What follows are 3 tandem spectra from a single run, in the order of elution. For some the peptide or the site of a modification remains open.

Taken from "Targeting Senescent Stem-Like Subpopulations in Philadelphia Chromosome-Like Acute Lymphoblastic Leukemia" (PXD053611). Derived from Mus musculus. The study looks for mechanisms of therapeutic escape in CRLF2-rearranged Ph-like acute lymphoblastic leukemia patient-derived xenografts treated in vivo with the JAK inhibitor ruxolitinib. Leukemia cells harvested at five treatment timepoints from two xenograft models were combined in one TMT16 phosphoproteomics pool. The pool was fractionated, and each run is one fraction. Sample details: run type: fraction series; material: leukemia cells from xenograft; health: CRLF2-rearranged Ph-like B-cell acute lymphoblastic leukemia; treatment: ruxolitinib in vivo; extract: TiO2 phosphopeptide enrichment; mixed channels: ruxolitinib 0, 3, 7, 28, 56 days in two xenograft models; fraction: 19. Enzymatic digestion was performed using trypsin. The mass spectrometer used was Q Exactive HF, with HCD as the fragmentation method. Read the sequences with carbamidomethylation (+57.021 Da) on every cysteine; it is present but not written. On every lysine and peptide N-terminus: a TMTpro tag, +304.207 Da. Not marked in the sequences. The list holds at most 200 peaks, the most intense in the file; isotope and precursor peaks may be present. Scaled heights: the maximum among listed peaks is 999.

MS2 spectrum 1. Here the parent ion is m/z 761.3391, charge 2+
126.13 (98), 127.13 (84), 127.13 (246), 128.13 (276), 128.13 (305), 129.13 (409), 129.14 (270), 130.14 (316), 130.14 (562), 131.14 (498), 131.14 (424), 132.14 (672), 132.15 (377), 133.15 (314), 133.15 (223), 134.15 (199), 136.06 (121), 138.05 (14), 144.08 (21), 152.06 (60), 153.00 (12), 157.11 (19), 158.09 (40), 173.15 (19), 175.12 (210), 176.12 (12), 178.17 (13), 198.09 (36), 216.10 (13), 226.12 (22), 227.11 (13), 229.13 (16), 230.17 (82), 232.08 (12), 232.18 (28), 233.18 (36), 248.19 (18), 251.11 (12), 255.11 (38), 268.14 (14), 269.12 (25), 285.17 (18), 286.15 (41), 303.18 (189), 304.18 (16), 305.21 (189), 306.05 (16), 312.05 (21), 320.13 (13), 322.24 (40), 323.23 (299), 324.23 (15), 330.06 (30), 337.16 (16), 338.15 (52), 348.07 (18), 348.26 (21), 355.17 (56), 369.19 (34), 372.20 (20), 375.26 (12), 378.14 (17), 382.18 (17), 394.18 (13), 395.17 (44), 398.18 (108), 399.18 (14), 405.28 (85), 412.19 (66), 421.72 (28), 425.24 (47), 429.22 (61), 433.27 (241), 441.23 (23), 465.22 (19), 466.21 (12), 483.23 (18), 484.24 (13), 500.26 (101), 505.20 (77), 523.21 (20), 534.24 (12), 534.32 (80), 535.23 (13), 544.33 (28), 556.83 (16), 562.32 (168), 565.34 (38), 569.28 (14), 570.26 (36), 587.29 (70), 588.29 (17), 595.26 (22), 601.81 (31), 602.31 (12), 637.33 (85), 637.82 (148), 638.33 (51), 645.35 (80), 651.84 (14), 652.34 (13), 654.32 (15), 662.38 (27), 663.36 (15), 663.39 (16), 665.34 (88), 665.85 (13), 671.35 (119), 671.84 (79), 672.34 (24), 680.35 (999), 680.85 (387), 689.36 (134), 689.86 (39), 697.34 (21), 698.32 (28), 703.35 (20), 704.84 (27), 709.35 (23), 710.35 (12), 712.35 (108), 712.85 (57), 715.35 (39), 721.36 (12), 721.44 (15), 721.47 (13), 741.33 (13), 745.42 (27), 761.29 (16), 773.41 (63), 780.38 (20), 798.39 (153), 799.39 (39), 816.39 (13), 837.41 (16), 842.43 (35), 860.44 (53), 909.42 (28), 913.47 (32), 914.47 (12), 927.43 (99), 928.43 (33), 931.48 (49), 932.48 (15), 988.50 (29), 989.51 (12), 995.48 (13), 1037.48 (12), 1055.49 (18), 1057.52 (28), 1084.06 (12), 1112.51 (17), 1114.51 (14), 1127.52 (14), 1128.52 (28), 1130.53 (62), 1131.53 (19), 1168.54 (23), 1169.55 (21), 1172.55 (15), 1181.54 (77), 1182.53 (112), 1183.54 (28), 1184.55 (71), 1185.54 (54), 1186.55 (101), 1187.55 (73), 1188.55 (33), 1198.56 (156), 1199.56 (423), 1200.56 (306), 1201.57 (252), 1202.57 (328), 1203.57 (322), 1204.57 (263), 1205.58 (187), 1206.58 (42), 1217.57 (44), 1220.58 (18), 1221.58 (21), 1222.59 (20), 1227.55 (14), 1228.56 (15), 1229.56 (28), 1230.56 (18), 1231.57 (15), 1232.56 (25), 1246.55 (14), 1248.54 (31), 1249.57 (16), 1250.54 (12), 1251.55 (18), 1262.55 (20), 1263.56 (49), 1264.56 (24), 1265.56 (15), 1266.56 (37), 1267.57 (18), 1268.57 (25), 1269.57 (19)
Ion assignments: 175.12: y1 +R, 303.18: y2 +Q, 433.27: b1 +Q, 562.32: b2 +E, 709.35: b3 +M(+15.99), 837.41: b4 +Q, 995.48: b6 +SA, 157.11: y1-H2O, 158.09: y1-NH3, 285.17: y2-H2O, 286.15: y2-NH3, 372.20: y3-H3PO4, 429.22: y4-H3PO4, 500.26: y5-H3PO4, 587.29: y6-H3PO4, 715.35: y7-H3PO4, 645.35: b3-CH4SO, 773.41: b4-CH4SO, 860.44: b5-CH4SO, 931.48: b6-CH4SO, 988.50: b7-CH4SO, 405.28: a1, 534.32: a2, 712.35: prec-H3PO4 2+, 305.21: whole tag, 126.13: reporter, 127.13: reporter, 127.13: reporter, 128.13: reporter, 128.13: reporter, 129.13: reporter, 129.14: reporter, 130.14: reporter, 130.14: reporter, 131.14: reporter, 131.14: reporter, 132.14: reporter, 132.15: reporter, 133.15: reporter, 133.15: reporter, 134.15: reporter, 176.12: y1 13C, 304.18: y2 13C, 588.29: y6-H3PO4 13C, 710.35: b3 13C, 712.85: prec-H3PO4 2+ 13C, 932.48: b6-CH4SO 13C, 989.51: b7-CH4SO 13C
Potential peptides:
- QEM(+15.99)QSAGS(+79.97)QR	near certain, 99%
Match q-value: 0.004 | Organism: Mus musculus | Order not fixed by the main ion series: S5-A6, G7-S8

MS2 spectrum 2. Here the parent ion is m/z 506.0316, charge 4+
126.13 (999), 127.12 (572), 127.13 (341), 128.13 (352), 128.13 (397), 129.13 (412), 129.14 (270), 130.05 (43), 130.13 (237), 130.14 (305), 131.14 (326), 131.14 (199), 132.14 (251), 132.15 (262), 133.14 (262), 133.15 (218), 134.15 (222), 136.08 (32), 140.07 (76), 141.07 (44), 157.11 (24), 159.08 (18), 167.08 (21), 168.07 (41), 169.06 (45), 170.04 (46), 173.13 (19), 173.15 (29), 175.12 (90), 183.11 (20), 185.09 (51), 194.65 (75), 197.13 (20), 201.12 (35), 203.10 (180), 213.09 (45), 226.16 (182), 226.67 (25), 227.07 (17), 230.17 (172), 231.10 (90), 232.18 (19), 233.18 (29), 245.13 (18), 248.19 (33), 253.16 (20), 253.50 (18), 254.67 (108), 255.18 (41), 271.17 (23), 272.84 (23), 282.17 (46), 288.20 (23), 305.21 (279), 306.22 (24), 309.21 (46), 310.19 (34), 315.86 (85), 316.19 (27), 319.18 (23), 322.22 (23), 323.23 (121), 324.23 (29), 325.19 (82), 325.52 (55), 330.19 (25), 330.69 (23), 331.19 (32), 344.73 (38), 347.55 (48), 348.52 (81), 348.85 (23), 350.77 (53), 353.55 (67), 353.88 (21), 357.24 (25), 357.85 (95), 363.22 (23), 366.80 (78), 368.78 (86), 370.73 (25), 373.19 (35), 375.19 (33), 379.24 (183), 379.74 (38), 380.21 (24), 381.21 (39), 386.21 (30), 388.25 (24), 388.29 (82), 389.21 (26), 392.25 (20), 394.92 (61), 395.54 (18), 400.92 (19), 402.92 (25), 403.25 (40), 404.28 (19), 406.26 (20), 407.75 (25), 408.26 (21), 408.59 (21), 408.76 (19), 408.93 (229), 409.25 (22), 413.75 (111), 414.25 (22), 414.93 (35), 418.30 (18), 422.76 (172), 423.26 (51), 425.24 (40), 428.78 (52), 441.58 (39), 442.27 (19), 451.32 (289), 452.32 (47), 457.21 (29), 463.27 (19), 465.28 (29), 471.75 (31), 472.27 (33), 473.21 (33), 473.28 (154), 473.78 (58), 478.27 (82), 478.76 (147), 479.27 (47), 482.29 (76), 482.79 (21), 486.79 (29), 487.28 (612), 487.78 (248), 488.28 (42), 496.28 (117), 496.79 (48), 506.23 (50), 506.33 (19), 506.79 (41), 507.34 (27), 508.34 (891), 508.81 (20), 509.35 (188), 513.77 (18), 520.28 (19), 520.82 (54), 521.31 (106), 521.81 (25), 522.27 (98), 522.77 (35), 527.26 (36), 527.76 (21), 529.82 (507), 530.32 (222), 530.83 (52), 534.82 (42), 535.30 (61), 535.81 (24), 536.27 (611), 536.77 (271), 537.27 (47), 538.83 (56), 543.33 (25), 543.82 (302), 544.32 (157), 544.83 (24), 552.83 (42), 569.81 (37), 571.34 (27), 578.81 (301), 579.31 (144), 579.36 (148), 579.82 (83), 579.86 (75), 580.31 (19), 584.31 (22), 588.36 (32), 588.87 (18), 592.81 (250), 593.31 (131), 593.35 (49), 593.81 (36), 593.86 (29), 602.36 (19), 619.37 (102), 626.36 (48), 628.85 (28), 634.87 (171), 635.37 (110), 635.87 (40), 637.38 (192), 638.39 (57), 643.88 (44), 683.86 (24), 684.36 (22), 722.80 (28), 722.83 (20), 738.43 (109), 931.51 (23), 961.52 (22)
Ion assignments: 451.32: y1 +K, 226.16: y1 2+, 508.34: y2 +G, 254.67: y2 2+, 637.38: y3 +E, 738.43: y4 +T, 309.21: b2 2+ +RR, 344.73: b3 2+ +A, 471.75: b5 2+ +S(+79.97)S, 536.27: b6 2+ +E, 357.85: b6 3+, 592.81: b7 2+ +I, 395.54: b7 3+, 619.37: y3-H2O, 310.19: y3-H2O 2+, 379.24: b4-H3PO4 2+, 422.76: b5-H3PO4 2+, 487.28: b6-H3PO4 2+, 527.26: b6-H2O 2+, 543.82: b7-H3PO4 2+, 593.35: b8-H3PO4 2+, 643.88: b9-H3PO4 2+, 683.86: b9-H2O 2+, 173.13: internal-VT-CO, 183.11: internal-VT-H2O, 201.12: internal-VT, 203.10: internal-TE-CO, 213.09: internal-TE-H2O, 231.10: internal-TE, 305.21: whole tag, 126.13: reporter, 127.12: reporter, 127.13: reporter, 128.13: reporter, 128.13: reporter, 129.13: reporter, 129.14: reporter, 130.13: reporter, 130.14: reporter, 131.14: reporter, 131.14: reporter, 132.14: reporter, 132.15: reporter, 133.14: reporter, 133.15: reporter, 134.15: reporter, 226.67: y1 2+ 13C, 255.18: y2 2+ 13C, 306.22: whole tag 13C, 379.74: b4-H3PO4 2+ 13C, 423.26: b5-H3PO4 2+ 13C, 452.32: y1 13C, 487.78: b6-H3PO4 2+ 13C, 488.28: b6-H3PO4 2+ 13C2, 509.35: y2 13C, 527.76: b6-H2O 2+ 13C, 536.77: b6 2+ 13C, 537.27: b6 2+ 13C2, 544.32: b7-H3PO4 2+ 13C, 544.83: b7-H3PO4 2+ 13C2, 593.31: b7 2+ 13C, 593.81: b7 2+ 13C2, 593.86: b8-H3PO4 2+ 13C, 638.39: y3 13C, 684.36: b9-H2O 2+ 13C
Potential peptides:
- RRAS(+79.97)SEIVTEGK	toss-up, 60%
- RRASS(+79.97)EIVTEGK	toss-up, 40%
Organism: Mus musculus

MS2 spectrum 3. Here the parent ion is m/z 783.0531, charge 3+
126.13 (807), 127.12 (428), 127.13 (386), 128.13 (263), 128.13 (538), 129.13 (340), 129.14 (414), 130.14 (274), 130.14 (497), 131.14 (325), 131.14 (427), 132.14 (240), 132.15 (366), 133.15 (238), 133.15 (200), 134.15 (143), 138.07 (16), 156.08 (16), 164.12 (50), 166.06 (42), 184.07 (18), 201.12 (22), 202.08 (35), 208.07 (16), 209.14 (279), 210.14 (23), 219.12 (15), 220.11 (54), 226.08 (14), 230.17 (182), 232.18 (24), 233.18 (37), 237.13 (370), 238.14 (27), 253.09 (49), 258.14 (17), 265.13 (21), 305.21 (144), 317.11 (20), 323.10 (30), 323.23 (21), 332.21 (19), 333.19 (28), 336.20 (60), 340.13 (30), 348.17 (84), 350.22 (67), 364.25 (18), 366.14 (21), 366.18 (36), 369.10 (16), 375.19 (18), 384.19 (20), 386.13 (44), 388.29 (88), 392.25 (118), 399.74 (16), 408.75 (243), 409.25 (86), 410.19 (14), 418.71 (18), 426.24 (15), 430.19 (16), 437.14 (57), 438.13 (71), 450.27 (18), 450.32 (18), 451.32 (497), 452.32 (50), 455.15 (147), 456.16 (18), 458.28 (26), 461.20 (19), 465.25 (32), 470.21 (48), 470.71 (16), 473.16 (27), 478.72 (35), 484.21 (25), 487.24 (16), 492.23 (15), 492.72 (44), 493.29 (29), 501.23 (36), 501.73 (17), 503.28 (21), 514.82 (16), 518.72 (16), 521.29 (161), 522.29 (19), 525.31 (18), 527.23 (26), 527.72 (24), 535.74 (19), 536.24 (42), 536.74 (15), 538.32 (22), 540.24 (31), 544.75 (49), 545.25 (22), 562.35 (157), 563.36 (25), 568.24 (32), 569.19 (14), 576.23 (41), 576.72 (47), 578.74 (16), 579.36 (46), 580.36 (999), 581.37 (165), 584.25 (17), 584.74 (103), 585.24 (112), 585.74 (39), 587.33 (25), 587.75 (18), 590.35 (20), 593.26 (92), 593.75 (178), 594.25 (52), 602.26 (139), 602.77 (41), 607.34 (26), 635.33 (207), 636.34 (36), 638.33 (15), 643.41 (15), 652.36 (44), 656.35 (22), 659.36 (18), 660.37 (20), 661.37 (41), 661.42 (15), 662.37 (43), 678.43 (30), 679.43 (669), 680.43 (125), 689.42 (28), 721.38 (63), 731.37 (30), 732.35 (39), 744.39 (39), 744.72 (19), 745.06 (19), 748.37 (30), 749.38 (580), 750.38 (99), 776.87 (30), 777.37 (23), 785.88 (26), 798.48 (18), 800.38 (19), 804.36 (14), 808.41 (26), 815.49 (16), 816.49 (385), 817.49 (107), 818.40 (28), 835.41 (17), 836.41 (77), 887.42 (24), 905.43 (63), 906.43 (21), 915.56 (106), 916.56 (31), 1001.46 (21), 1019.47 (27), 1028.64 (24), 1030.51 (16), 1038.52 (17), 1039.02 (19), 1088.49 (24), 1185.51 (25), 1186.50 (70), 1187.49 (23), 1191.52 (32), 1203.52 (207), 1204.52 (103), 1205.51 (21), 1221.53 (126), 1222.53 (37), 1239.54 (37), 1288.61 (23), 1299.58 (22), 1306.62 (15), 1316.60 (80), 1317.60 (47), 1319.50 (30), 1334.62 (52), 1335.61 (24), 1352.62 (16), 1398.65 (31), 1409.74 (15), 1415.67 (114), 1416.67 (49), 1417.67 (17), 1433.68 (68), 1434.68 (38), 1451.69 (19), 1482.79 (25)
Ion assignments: 451.32: y1 +K, 580.36: y2 +E, 679.43: y3 +V, 816.49: y4 +H, 408.75: y4 2+, 915.56: y5 +V, 458.28: y5 2+, 1028.64: y6 +I, 514.82: y6 2+, 392.25: b1 +S, 521.29: b2 +E, 635.33: b3 +N, 749.38: b4 +N, 836.41: b5 +S, 1319.50: b9, 562.35: y2-H2O, 661.42: y3-H2O, 798.48: y4-H2O, 399.74: y4-H2O 2+, 503.28: b2-H2O, 731.37: b4-H2O, 732.35: b4-NH3, 818.40: b5-H2O, 905.43: b6-H3PO4, 1019.47: b7-H3PO4, 1221.53: b9-H3PO4, 1334.62: b10-H3PO4, 1433.68: b11-H3PO4, 785.88: b12-H3PO4 2+, 835.41: b13-H3PO4 2+, 364.25: a1, 493.29: a2, 607.34: a3, 721.38: a4, 808.41: a5, 184.07: internal-NS-H2O, 202.08: internal-NS, 209.14: internal-VH-CO, 237.13: internal-VH, 317.11: internal-NSD, 336.20: internal-VHV, 348.17: internal-HVE-H2O, 350.22: internal-IVH, 366.18: internal-HVE, 430.19: internal-NSDI, 465.25: internal-DIVH, 305.21: whole tag, 126.13: reporter, 127.12: reporter, 127.13: reporter, 128.13: reporter, 128.13: reporter, 129.13: reporter, 129.14: reporter, 130.14: reporter, 130.14: reporter, 131.14: reporter, 131.14: reporter, 132.14: reporter, 132.15: reporter, 133.15: reporter, 133.15: reporter, 134.15: reporter, 210.14: internal-VH-CO 13C, 238.14: internal-VH 13C, 409.25: y4 2+ 13C, 452.32: y1 13C, 522.29: b2 13C, 563.36: y2-H2O 13C, 581.37: y2 13C, 636.34: b3 13C, 680.43: y3 13C, 750.38: b4 13C, 817.49: y4 13C, 906.43: b6-H3PO4 13C, 916.56: y5 13C, 1222.53: b9-H3PO4 13C, 1335.61: b10-H3PO4 13C, 1434.68: b11-H3PO4 13C
Potential peptides:
- SENNSS(+79.97)NSDIVHVEK	likely, 75%
- SENNSSNS(+79.97)DIVHVEK	long shot, 20%
Organism: Mus musculus